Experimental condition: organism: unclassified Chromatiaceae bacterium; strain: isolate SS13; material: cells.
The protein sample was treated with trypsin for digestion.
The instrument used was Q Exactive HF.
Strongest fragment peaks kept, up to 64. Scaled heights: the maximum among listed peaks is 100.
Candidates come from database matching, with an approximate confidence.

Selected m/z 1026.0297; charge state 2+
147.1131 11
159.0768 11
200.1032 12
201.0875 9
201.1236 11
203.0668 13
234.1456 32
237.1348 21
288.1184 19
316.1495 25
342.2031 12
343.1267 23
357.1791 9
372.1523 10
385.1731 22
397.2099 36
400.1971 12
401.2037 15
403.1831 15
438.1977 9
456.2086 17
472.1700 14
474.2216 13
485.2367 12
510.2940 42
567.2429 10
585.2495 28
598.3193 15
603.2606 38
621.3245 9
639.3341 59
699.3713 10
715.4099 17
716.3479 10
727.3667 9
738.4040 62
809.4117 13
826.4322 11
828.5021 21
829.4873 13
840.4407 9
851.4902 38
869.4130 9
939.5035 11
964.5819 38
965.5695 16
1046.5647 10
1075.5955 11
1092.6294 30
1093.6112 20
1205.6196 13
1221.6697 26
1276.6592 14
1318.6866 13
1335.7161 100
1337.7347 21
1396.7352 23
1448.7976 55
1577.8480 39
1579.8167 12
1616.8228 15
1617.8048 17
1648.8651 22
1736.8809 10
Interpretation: SDLSAEINEQLIVELYSK
ID confidence: confident, 99%
Error: -1.1 ppm | Matched intensity: 69% | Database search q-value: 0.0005 | Observed mass: 2050.045 Da | Order taken from the database: S1-D2
Identified fragments: y1 147.11 | int SA 159.08 | int AE 201.09 | int LS 201.12 | b2 203.07 | y2 234.15 | int SAE 288.12 | b3 316.15 | int IVE 342.20 | int EIN 357.18 | int NEQ 372.15 | b4-H2O 385.17 | y3 397.21 | int LSAE 401.20 | b4 403.18 | b5-H2O 456.21 | b5 474.22 | int INEQ 485.24 | y4 510.29 | b6-H2O 585.25 | b6 603.26 | y5-H2O 621.32 | y5 639.33 | b7 716.35 | y6 738.40 | y7 851.49 | y8 964.58 | y9-NH3 1075.60 | y9 1092.63 | y10 1221.67 | y11-NH3 1318.69 | y11 1335.72 | y12 1448.80 | y13 1577.85 | y14 1648.87